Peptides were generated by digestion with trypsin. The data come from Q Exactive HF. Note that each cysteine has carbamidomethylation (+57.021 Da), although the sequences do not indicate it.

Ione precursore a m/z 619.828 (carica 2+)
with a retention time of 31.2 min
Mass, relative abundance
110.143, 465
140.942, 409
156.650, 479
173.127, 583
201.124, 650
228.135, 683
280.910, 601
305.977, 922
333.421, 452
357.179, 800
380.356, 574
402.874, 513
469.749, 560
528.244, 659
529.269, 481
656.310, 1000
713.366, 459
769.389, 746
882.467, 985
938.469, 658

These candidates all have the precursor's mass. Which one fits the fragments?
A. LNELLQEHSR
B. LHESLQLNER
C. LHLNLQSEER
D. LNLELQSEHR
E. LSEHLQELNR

Best fit: A

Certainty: firm, 99%
Peak labels: 528.244 y(4), 656.310 y(5), 769.389 y(6), 882.467 y(7), 228.135 b(2), 357.179 b(3)